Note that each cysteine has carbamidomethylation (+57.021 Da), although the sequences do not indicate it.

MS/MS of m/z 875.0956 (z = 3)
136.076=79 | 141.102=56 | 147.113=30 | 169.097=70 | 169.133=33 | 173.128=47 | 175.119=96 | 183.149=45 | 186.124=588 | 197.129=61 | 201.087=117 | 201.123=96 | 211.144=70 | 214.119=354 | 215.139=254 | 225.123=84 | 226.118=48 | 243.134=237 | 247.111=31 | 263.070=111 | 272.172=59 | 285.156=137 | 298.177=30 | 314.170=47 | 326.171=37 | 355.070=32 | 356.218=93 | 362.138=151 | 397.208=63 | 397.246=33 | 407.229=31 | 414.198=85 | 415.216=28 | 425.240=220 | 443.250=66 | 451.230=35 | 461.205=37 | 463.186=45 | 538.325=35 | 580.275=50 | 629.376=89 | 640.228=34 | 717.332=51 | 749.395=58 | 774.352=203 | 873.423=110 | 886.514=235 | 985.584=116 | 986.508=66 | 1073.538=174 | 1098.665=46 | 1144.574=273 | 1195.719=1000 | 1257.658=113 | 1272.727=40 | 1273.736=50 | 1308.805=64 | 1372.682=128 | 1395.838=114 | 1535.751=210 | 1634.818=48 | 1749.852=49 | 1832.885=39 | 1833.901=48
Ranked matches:
1. NVAELTVM[+15.9949]DVYDIASLVGHEFER | 99%
PTMs: oxidation on M8 | Formula: C115H179N29O39S | Share of listed intensity explained: 61% | Protein: RILP-like protein 1 (RILPL1, Q5EBL4) | Protein positions: 18-40 | Taxon: Homo sapiens | Measured neutral mass: 2622.265 Da | Residues the ladder does not order: N1-V2, L5-M8, F21-E22
Fragment matches: 136.076 imm Y, 173.128 int(TV-CO), 175.119 y1, 186.124 a2, 197.129 int(LT-H2O), 201.087 int(AE), 201.123 int(TV), 214.119 b2, 215.139 int(LT), 225.123 int(EL-H2O), 226.118 y3++, 243.134 int(EL), 247.111 int(VM[+15.9949]), 263.070 int(M[+15.9949]D), 285.156 b3, 314.170 int(AEL), 362.138 int(VM[+15.9949]D), 414.198 b4, 415.216 int(AELT), 443.250 int(ELTV), 451.230 y3, 461.205 int(VM[+15.9949]DV), 463.186 int(TVM[+15.9949]D), 580.275 y4, 717.332 y5, 774.352 y6, 873.423 y7, 986.508 y8, 1073.538 y9, 1144.574 y10, 1257.658 y11, 1372.682 y12, 1535.751 y13, 1634.818 y14, 1749.852 y15, 1832.885 b17-NH3, 1833.901 b17-NH3 iso1

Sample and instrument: The analysed material came from Homo sapiens. The sample: clinical group: histologically normal; time: fetal; material: ovary; extract: SDS-PAGE gel protein fractionation; method: gel fractionation, LTQ Orbitrap Velos; fraction: 14. Protease for the digest: trypsin. Fragmentation was done with HCD.